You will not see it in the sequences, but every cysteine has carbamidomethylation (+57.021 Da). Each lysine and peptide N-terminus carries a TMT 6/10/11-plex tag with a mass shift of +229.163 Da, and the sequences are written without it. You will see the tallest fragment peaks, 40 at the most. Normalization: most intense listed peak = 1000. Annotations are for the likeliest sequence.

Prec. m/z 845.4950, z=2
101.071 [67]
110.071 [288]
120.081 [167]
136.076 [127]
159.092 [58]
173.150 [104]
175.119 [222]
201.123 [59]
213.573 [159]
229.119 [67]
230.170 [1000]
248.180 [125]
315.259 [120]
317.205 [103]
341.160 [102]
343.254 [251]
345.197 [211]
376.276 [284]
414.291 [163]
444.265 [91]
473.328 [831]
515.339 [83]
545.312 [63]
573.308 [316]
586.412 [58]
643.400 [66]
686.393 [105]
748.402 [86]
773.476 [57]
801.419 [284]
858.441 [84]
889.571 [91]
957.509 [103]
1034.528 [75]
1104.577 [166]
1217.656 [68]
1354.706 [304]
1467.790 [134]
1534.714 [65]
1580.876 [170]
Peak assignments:
376.276,y1 +K
473.328,y2 +P
586.412,y3 +I
889.571,y6 +GVF
345.197,b1 +D
444.265,b2 +V
573.308,b3 +E
686.393,b4 +I
801.419,b5 +N(+0.98)
858.441,b6 +G
957.509,b7 +V
1104.577,b8 +F
1217.656,b9 +I
317.205,a1
545.312,a3
201.123,int VE-28
229.119,int VE
120.081,imm F
230.170,cleaved tag
Putative peptide: DVEIN(+0.98)GVFIPK (99%)
Modifications: deamidation on N5
Elemental formula: C73[13C]8H130N14[15N]2O22
Theoretical neutral mass: 1688.9755 Da
Precursor mass error: -0.0 ppm
Protein's organism: Homo sapiens
Order not shown by the fragments: none

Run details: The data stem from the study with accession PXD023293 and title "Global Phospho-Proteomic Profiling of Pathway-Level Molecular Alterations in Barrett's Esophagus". The sample comes from Homo sapiens. Sample details: material: esophageal biopsy; multiplexed: Barrett's esophagus, paired adjacent normal and non-Barrett's control biopsies. Proteins were digested with trypsin. Which instrument? Q Exactive HF-X. The software merged each recognised isotope cluster into one peak at charge 1.